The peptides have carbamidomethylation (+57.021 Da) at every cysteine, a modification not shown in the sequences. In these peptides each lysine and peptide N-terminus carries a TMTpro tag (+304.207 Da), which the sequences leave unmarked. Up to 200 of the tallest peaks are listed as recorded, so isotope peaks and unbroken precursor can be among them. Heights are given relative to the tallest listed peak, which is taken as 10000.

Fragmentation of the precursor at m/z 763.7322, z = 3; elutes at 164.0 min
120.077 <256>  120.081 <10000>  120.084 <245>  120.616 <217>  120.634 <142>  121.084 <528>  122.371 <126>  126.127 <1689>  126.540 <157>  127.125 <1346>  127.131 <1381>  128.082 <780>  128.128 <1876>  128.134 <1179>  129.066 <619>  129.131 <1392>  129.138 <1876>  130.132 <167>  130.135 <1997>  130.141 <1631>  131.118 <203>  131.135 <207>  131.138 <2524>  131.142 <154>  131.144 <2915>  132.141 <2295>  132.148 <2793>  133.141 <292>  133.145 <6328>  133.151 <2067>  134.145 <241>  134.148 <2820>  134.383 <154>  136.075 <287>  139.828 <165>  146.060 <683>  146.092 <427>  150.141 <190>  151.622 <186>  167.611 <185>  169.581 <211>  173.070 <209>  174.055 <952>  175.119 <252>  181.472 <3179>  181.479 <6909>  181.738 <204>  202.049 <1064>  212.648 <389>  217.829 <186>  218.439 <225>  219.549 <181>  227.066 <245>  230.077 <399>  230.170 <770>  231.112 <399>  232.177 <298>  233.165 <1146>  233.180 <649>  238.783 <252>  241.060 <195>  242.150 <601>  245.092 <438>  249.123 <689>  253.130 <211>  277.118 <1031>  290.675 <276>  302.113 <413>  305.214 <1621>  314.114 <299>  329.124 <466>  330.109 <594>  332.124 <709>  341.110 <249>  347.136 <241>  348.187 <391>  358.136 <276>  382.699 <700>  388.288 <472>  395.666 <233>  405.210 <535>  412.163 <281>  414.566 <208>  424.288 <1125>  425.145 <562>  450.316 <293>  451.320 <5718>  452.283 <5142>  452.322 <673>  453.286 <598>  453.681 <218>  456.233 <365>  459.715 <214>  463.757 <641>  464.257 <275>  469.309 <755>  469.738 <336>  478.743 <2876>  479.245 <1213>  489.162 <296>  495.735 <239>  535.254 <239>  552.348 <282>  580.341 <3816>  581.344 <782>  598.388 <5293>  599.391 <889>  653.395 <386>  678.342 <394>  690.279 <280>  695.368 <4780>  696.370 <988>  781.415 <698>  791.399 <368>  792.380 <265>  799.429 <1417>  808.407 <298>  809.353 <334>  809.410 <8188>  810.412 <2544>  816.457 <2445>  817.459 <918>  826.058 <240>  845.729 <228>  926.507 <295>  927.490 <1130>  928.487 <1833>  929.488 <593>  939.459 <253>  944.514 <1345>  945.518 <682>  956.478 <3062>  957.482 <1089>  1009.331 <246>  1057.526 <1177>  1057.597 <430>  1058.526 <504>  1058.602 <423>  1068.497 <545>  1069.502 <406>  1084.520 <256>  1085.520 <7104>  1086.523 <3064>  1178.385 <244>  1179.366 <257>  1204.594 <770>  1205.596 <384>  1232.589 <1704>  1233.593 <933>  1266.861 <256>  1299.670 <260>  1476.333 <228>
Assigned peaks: y1 (451.320); y2 (598.388); y3 (816.457); y4 (944.514); y5 (1057.597); b1 (452.283); b2 (580.341); b3 (695.368); b4 (809.410); b5 (956.478); b6 (1085.520); b7 (1232.589); y3-NH3 (799.429); y4-H2O (926.507); y4-NH3 (927.490); b3-NH3 (678.342); b4-H2O (791.399); b4-NH3 (792.380); b5-NH3 (939.459); b6-NH3 (1068.497); a1 (424.288); a2 (552.348); a4 (781.415); a5 (928.487); a6 (1057.526); a7 (1204.594); internal DN (230.077); internal IQ (242.150); internal FE-CO (249.123); internal FE (277.118); internal QW[+31.9898] (347.136); internal QDN (358.136); imm. F (120.081); tag ion (305.214); reporter ion (126.127); reporter ion (127.125); reporter ion (127.131); reporter ion (128.128); reporter ion (128.134); reporter ion (129.131); reporter ion (129.138); reporter ion (130.132); reporter ion (130.135); reporter ion (130.141); reporter ion (131.135); reporter ion (131.138); reporter ion (131.142); reporter ion (131.144); reporter ion (132.141); reporter ion (132.148); reporter ion (133.141); reporter ion (133.145); reporter ion (133.151); reporter ion (134.145); reporter ion (134.148); y1 iso1 (452.322); b1 iso1 (453.286); b2 iso1 (581.344); y2 iso1 (599.391); b3 iso1 (696.370); b4 iso1 (810.412); y3 iso1 (817.459); a5 iso1 (929.488); y4 iso1 (945.518); b5 iso1 (957.482); a6 iso1 (1058.526); y5 iso1 (1058.602); b6-NH3 iso1 (1069.502); b6 iso1 (1086.523); a7 iso1 (1205.596); b7 iso1 (1233.593)
Proposed sequence: FQDNFEFIQW[+31.9898]FK - 90%
Precursor mass error: -0.7 ppm | Bond coverage: 11 of 11 | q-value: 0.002 | Neutral mass: 2288.175 Da | Residues the ladder does not order: none

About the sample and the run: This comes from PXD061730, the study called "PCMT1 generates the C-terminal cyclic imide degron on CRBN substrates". Species in the dataset: Homo sapiens and Mus musculus. Recorded for this sample: run type: fraction series; material: hippocampus; tmt channels: wild type and Crbn knockout mice (4 each); fraction: 7. The digestion used trypsin. Precursors were fragmented using HCD; instrument: Orbitrap Eclipse.